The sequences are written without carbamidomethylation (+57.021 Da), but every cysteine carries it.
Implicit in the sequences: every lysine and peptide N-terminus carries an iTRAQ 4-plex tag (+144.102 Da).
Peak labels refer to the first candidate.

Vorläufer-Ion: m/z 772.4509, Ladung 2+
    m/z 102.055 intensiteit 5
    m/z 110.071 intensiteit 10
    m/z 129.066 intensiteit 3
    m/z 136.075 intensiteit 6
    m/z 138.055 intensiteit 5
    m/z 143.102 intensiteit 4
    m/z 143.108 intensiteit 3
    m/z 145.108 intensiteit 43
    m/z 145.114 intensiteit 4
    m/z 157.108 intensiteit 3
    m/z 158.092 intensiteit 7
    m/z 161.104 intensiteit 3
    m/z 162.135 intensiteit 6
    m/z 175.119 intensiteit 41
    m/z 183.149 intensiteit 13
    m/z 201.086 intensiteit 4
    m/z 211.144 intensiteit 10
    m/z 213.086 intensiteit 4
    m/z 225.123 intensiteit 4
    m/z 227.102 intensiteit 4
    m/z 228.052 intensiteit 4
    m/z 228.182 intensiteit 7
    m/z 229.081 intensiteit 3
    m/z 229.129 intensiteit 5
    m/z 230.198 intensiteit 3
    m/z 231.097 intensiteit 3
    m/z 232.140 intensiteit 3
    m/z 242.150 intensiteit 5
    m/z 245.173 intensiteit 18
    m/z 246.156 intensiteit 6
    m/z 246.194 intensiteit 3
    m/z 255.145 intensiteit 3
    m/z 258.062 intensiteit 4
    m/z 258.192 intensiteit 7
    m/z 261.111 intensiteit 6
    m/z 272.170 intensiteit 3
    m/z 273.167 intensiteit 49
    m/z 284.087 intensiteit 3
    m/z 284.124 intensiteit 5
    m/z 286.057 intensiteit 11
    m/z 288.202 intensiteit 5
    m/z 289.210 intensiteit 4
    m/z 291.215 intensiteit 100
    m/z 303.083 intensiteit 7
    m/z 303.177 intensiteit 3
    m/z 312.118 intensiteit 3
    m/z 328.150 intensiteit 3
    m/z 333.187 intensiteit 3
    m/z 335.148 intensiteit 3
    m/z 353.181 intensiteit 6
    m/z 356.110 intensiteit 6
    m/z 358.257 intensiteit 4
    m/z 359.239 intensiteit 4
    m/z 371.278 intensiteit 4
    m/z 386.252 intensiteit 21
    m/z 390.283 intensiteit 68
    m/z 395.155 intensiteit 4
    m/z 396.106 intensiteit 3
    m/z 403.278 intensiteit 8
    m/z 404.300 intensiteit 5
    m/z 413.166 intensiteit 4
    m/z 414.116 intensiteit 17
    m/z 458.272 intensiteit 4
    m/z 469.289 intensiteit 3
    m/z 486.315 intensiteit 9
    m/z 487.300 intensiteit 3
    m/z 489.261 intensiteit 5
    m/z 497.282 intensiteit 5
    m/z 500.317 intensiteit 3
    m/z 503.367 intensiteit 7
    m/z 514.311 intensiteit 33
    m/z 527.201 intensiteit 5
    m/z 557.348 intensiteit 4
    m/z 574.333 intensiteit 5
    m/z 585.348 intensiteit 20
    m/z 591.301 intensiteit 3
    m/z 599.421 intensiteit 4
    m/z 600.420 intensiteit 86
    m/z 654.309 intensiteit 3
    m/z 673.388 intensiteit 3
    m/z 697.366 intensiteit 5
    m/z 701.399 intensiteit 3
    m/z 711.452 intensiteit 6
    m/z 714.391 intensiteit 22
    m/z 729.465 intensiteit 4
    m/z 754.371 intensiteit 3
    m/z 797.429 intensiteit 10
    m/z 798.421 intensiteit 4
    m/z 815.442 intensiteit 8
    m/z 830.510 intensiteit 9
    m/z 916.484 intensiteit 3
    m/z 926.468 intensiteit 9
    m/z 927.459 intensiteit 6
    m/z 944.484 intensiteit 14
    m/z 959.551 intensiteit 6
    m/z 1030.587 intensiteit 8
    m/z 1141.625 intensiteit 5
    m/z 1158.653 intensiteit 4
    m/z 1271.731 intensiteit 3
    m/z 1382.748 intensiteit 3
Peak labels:
291.215  y1
600.420  y4
390.283  y2
273.167  b1
145.108  tag ion
514.311  b3
714.391  b5
386.252  b2
585.348  b4
245.173  a1
944.484  b7
183.149  int PI-CO
797.429  b6-H2O
211.144  int PI
486.315  a3
926.468  b7-H2O
830.510  y6
815.442  b6
1030.587  y8
503.367  y3
927.459  b7-NH3
711.452  y5-H2O
959.551  y7
697.366  b5-NH3
102.055  immonium E
242.150  int LQ
1141.625  y9-NH3
497.282  b3-NH3
358.257  a2
1158.653  y9
729.465  y5
201.086  int AE
213.086  int ET-H2O
227.102  int EP
231.097  int ET
1271.731  y10
916.484  a7
328.150  int TEP
Likeliest peptide: QLQAETEPIVK
Estimated confidence: 0.99
Alternative assignments: nothing close
Modified residues: only the fixed ones; Formula: C63[13C]6H118N16[15N]2O21; Cleavages seen: 10 of 10; Protein match: Eukaryotic translation initiation factor 3 subunit E (Eif3e, P60229); Position in protein: 83-93; Protein's organism: Mus musculus; Observed mass: 1542.887 Da

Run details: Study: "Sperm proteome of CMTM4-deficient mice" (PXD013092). Source organism: Mus musculus. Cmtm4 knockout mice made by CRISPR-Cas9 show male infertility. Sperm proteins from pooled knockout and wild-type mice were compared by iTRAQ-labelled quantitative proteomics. Conditions of this sample: material: sperm; itraq mix: Cmtm4 knockout and wild type. Enzymatic digestion was performed using trypsin. Run on Q Exactive.